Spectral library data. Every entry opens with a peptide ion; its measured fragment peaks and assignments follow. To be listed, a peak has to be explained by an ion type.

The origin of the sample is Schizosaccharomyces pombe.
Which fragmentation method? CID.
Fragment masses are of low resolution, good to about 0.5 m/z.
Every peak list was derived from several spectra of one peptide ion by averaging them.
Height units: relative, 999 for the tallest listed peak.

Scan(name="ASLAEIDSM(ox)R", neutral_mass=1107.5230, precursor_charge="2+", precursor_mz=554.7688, peak_list={175.2: (34, "y1"), 254.2: (161, "b3-H2O"), 272.2: (146, "b3"), 315.1: (67, "a4"), 322.2: (57, "y2"), 343.3: (148, "b4"), 409.2: (315, "y3"), 410.3: (39, "y3 M+1"), 454.2: (132, "b5-H2O"), 455.3: (39, "b5-H2O M+1"), 472.2: (189, "b5"), 473.3: (34, "b5 M+1"), 475.7: (357, "y8^2+"), 506.1: (73, "y4-H2O"), 519.0: (320, "y9^2+"), 524.1: (999, "y4"), 567.3: (174, "b6-H2O"), 568.2: (50, "b6-H2O M+1"), 585.5: (210, "b6"), 619.3: (73, "y5-H2O"), 637.2: (874, "y5"), 638.3: (181, "y5 M+1"), 700.1: (124, "b7"), 748.3: (98, "y6-H2O"), 766.3: (980, "y6"), 767.3: (191, "y6 M+1"), 819.4: (42, "y7-H2O"), 837.3: (570, "y7"), 838.2: (106, "y7 M+1"), 934.3: (43, "b9"), 950.5: (54, "y8")})
Assignment confidence: 99%